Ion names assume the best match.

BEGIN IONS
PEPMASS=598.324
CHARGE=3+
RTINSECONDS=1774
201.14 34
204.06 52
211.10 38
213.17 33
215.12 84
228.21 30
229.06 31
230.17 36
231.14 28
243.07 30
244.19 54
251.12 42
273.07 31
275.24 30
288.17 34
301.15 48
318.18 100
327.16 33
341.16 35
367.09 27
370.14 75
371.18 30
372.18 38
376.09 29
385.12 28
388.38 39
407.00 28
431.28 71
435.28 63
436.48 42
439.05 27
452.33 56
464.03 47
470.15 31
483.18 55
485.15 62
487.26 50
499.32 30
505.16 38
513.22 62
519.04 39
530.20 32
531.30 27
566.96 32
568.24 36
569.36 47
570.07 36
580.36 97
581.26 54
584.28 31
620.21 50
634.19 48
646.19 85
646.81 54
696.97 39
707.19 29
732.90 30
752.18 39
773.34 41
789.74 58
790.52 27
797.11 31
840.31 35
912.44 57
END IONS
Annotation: 204.06 = y2 | 215.12 = b2 | 244.19 = a3 | 318.18 = y3 | 431.28 = y4 | 530.20 = y5 | 569.36 = y11++ | 646.81 = y13++ | 696.97 = y14++ | 773.34 = y8 | 840.31 = y17++
Best hit: ITGETPGHQVATAVINGK (firm, 99%)
Formula: C77H129N23O26 | Theoretical neutral mass: 1791.9479 Da | Matched intensity: 22% | Bond coverage: 10 of 17 | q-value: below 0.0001 | Species: Bacillus subtilis | Precursor neutral mass: 1791.950 Da

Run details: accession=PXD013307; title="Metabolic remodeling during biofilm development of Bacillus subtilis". The origin of the sample is Bacillus subtilis subsp. subtilis NCIB 3610 = ATCC 6051 = DSM 10. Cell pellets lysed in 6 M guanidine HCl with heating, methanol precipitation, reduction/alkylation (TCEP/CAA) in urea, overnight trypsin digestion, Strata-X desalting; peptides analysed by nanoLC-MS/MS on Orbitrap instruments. Recorded for this sample: strain: NCIB 3610; material: pellicle biofilm cells; time: 32 h. Digestion enzyme: trypsin. Spectra were acquired by HCD fragmentation. Fragment tolerance: 0.5 m/z.